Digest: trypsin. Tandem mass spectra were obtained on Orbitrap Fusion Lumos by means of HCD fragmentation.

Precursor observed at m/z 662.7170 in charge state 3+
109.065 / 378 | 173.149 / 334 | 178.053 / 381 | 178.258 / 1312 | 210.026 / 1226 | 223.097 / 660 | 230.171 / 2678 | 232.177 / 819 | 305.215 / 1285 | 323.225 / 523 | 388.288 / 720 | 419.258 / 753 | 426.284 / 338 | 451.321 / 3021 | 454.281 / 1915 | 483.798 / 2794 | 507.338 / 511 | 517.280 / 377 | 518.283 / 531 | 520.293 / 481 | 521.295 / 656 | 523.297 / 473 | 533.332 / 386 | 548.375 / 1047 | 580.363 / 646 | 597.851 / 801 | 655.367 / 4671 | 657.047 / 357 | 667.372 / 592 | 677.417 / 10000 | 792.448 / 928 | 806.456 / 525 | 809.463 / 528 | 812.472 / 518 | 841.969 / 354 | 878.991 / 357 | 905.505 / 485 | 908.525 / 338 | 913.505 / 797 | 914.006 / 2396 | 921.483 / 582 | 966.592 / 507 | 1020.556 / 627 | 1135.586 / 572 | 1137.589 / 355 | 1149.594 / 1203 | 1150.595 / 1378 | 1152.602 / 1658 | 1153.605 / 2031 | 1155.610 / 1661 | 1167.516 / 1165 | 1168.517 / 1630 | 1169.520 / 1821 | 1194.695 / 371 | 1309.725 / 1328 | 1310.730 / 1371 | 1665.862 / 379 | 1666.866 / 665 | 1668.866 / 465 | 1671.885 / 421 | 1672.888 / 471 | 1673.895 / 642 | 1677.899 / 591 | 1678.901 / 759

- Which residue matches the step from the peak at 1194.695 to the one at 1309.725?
  A gap of 115.030 fits aspartate (D), residue mass 115.027.

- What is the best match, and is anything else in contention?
  [TMTpro]-NK[TMTpro]DVEDPEK[TMTpro]
Assignment confidence: 99%
Lower-ranked matches: none found

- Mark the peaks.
  intact tag = 305.22; b1 = 419.26; b2²⁺ = 426.28; y1 = 451.32; b3²⁺ = 483.80; y8³⁺ = 523.30; b4²⁺ = 533.33; y2 = 580.36; b5²⁺ = 597.85; b6²⁺ = 655.37; prec-NH3³⁺ = 657.05; y3 = 677.42; y4 = 792.45; y5 = 921.48; b3 = 966.59; y6 = 1020.56; y7 = 1135.59; b5 = 1194.70; b6 = 1309.73; b6+i = 1310.73